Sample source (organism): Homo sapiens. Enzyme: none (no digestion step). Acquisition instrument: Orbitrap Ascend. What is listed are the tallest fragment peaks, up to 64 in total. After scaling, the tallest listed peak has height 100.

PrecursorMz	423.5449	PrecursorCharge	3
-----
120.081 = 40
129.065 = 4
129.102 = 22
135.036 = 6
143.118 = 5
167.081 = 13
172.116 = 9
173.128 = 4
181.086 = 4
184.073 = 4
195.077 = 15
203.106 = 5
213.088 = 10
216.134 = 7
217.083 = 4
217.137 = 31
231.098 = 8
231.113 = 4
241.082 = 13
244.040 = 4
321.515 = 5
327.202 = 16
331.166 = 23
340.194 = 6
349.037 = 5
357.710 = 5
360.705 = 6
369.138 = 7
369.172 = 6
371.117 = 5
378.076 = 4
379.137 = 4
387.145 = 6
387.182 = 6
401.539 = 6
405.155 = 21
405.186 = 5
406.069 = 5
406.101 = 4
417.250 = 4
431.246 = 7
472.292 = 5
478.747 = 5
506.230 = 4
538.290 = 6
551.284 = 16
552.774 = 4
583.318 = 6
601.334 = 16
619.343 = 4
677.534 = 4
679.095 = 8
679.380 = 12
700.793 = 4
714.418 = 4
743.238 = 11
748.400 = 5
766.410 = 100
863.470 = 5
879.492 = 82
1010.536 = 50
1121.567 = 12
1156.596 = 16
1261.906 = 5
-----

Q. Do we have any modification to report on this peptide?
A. No, none to report.

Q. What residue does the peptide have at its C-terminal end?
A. Phenylalanine, symbol F.

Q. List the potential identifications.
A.
- EEMLSKKQEF, 99%

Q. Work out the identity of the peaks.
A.
y6: 766.410
y7: 879.492
y8: 1010.536
immonium F: 120.081
y4: 551.284
b2-H2O: 241.082
y9-H2O: 1121.567
y5: 679.380
a2: 231.098
y7-H2O(2+): 431.246
int. SK: 216.134
y5(2+): 340.194
y6-H2O: 748.400
int. SKKQ: 472.292
b8-H2O(2+): 478.747

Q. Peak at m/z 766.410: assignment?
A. Ion: y6. m/z: 766.410. Corresponds to the last 6 residues (SKKQEF), charge 1+.

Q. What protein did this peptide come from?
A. Charged multivesicular body protein 4b (CHMP4B, Q9H444), residues 33 to 42.

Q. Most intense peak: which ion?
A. mz=766.410; ion=y6; description=the last 6 residues (SKKQEF), charge 1+